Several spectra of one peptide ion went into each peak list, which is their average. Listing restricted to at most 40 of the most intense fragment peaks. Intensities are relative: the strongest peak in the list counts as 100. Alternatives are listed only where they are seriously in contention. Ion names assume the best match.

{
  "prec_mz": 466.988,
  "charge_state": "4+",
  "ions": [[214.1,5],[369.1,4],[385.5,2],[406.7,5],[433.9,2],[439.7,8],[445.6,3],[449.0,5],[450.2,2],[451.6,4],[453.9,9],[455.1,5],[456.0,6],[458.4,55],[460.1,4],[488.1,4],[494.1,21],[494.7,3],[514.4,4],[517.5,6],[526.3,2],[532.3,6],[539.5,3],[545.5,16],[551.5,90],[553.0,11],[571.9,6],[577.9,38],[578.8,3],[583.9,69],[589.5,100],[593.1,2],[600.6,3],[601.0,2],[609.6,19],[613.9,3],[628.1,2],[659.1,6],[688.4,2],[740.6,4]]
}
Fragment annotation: 214.1 is b2, 494.1 is y13+++, 514.4 is y4, 517.5 is y9++, 545.5 is y15-H2O+++, 551.5 is y15+++, 553.0 is y10++, 589.5 is b11++ or y16+++, 609.6 is y11++, 659.1 is y12++, 688.4 is y6
Putative IDs:
#1 VNGDYVLAHAHSSELPR | 0.99
Modifications: none | Elemental formula: C81H125N25O26 | Theoretical neutral mass: 1863.9228 Da | Explained intensity: 51% | Backbone bonds with an ion: 8 of 16 | Stretches of unproven order: V1-N2, G3-D4, H9-H11, E14-R17

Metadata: The specimen is from Schizosaccharomyces pombe. Fragmentation was carried out by CID. Fragment m/z values are accurate only to about 0.5.